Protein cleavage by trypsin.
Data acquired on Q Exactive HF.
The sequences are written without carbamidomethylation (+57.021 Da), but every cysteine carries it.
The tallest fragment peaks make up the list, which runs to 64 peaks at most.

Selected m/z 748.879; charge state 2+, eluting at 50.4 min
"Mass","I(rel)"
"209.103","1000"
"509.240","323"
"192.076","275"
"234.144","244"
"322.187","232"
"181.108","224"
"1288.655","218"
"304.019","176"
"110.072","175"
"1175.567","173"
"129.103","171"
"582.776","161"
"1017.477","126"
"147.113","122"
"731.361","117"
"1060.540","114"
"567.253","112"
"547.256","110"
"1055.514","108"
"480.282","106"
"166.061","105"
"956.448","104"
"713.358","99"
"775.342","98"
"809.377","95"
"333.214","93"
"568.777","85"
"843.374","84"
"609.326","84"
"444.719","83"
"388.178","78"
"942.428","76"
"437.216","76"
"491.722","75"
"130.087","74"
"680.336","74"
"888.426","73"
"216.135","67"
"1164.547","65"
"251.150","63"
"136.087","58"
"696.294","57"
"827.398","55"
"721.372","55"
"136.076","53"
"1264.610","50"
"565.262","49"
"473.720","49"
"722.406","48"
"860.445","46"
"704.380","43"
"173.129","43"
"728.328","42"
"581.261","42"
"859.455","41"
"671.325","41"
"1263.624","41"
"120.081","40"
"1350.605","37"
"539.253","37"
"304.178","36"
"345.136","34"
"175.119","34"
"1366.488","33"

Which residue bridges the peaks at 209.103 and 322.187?
A gap of 113.084 fits leucine or isoleucine (L/I), residue mass 113.084.

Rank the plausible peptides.
- AHLDSNHLEFVSK, 99%

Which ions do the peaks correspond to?
y1 = 147.113, y2 = 234.144, y3 = 333.214, y4 = 480.282, y5 = 609.326, y6 = 722.406, y9 = 1060.540, y10 = 1175.567, y11 = 1288.655, y12(2+) = 713.358, b2 = 209.103, b3 = 322.187, b4 = 437.216, b7 = 775.342, b7(2+) = 388.178, b8 = 888.426, b8(2+) = 444.719, b9 = 1017.477, b9(2+) = 509.240, b10 = 1164.547, b10(2+) = 582.776, b11 = 1263.624, y1-H2O = 129.103, y1-NH3 = 130.087, y2-H2O = 216.135, b3-H2O = 304.178, a2 = 181.108, internal-HL = 251.150, imm H = 110.072, imm F = 120.081

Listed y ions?
y1, y2, y3, y4, y5, y6, y9, y10, y11 and y12.